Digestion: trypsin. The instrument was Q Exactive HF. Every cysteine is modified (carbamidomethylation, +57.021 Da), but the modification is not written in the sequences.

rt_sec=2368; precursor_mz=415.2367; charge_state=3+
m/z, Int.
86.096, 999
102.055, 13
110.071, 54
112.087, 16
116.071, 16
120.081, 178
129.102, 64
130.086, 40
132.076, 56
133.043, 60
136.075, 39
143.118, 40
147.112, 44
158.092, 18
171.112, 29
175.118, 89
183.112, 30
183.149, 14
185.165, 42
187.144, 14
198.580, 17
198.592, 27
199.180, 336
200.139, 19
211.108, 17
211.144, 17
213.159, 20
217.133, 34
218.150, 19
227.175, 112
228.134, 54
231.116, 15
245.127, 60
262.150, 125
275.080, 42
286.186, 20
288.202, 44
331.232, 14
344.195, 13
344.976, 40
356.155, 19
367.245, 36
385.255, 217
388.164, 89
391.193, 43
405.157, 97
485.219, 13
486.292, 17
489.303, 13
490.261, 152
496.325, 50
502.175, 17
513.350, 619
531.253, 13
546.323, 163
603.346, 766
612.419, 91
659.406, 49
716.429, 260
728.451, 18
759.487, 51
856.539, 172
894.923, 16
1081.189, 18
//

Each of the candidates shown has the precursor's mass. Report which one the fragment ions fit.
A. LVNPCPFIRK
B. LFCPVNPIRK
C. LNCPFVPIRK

C (LNCPFVPIRK). Match counts for b and y ions: 2 for A, 2 for B and 8 for C.

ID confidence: almost certain
Fragment assignments: 86.096 = L/I immonium, 112.087 = R-NH3 immonium, 120.081 = F immonium, 129.102 = y1-H2O, 130.086 = y1-NH3, 133.043 = C(cam) immonium, 147.112 = y1, 183.149 = internal PI-CO, 200.139 = a2, 211.108 = b2-NH3, 211.144 = internal PI, 217.133 = internal PF-CO, 228.134 = b2, 245.127 = internal PF, 275.080 = internal NC, 286.186 = y2-NH3, 344.195 = internal PFV, 367.245 = internal PIR, 388.164 = b3, 405.157 = internal CPF, 485.219 = b4, 496.325 = y4-NH3, 513.350 = y4, 612.419 = y5, 759.487 = y6, 856.539 = y7